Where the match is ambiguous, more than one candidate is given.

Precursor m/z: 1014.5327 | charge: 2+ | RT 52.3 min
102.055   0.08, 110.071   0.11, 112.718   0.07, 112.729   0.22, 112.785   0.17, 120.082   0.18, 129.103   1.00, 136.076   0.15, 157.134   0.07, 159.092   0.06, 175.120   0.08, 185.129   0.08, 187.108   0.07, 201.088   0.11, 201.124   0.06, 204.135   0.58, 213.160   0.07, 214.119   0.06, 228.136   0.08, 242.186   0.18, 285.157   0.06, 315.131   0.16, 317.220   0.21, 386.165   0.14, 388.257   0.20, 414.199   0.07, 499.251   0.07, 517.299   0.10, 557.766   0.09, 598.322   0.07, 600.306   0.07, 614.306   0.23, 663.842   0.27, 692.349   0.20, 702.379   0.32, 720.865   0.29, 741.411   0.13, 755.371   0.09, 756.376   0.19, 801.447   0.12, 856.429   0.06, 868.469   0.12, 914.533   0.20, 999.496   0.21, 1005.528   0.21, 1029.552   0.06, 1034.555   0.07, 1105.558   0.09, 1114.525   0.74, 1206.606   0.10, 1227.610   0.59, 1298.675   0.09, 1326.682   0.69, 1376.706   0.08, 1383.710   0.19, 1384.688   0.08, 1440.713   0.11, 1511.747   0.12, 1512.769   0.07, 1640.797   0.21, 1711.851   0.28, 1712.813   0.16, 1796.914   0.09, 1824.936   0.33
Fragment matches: {"204.135": "y2", "317.220": "y3", "388.257": "y4", "517.299": "y5", "702.379": "y8", "801.447": "y9", "914.533": "y10", "1029.552": "y11", "755.371": "b7", "999.496": "b9", "1114.525": "b10", "557.766": "b10(2+)", "1227.610": "b11", "614.306": "b11(2+)", "1326.682": "b12", "663.842": "b12(2+)", "1383.710": "b13", "692.349": "b13(2+)", "1440.713": "b14", "720.865": "b14(2+)", "1511.747": "b15", "756.376": "b15(2+)", "1640.797": "b16", "1711.851": "b17", "856.429": "b17(2+)", "1824.936": "b18", "187.108": "y2-17", "1298.675": "a12", "1005.528": "p-18(2+)", "157.134": "AL-28 internal", "185.129": "AL internal", "201.088": "AE internal", "201.124": "SI internal", "213.160": "IV internal", "214.119": "VGG internal", "242.186": "LK internal", "285.157": "VGGA internal", "315.131": "GGAE internal", "102.055": "imm. E"}
Best candidate: (pyro)-QASITRDLMDIVGGAEALKG [0.99]
Modified residues: cyclisation to pyroglutamate on the N-terminus
Chemical formula: C86H146N24O30S
Monoisotopic mass: 2027.0357 Da
Share of listed intensity explained: 69%
Protein: ATP synthase gamma chain (atpG, Q72E03)
Position in protein: 272-291
Species: Nitratidesulfovibrio vulgaris

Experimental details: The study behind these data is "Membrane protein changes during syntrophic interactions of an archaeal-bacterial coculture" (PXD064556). Organisms in this study: Nitratidesulfovibrio vulgaris str. Hildenborough and Methanococcus maripaludis S2. Digested with trypsin. Setup: Orbitrap Exploris 480, HCD.